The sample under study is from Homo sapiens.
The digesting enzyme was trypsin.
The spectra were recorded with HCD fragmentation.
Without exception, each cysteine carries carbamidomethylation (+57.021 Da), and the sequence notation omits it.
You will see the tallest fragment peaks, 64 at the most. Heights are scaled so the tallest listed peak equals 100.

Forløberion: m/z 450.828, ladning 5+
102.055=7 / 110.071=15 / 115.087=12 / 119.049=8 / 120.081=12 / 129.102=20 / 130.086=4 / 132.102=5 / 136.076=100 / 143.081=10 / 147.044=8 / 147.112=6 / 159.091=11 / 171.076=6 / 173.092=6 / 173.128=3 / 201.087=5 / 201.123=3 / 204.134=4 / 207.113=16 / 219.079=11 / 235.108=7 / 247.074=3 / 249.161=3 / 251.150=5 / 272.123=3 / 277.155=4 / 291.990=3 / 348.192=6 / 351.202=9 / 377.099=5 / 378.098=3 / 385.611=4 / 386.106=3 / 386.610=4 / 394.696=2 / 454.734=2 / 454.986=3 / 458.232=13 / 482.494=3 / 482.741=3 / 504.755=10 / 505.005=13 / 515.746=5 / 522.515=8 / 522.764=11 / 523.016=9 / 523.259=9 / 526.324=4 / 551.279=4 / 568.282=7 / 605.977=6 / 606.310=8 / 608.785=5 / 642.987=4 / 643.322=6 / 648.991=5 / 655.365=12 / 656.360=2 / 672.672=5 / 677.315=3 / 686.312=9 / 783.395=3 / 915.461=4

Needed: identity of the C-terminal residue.
K (lysine).

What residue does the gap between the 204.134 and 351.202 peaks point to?
A gap of 147.068 fits phenylalanine (F), residue mass 147.068.

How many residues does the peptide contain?
The peptide is 19 residues long.

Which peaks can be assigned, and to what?
147.112 y1 +K | 204.134 y2 +G | 351.202 y3 +F | 686.312 y6 +YGD | 915.461 y8 +TK | 458.232 y8 2+ | 515.746 y9 2+ +N(+0.98) | 608.785 y10 2+ +W | 677.315 y11 2+ +H | 783.395 y13 2+ +LV | 568.282 y14 3+ +H | 605.977 y15 3+ +L | 648.991 y16 3+ +E | 672.672 y17 3+ +A | 235.108 b2 +YA | 129.102 y1-H2O | 130.086 y1-NH3 | 207.113 a2 | 115.087 internal-AA-CO | 143.081 internal-AA | 173.092 internal-AE-CO | 201.087 internal-AE | 251.150 internal-LH | 272.123 internal-AAE | 102.055 imm E | 110.071 imm H | 120.081 imm F | 136.076 imm Y | 159.091 imm W | 606.310 y15 3+ M+1

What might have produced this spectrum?
YAAELHLVHWN(+0.98)TKYGDFGK (high)

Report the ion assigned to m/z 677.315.
m/z 677.315 is assigned as y11 2+, that is, the last 11 residues (HWNTKYGDFGK), charge 2+.

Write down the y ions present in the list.
y1, y2, y3, y6, y8, y9, y10, y11, y13, y14, y15, y16 and y17.

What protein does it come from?
Carbonic anhydrase 2 (CA2, P00918), residues 114 to 132.

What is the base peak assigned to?
That's imm Y at m/z 136.076, in other words the immonium ion of tyrosine.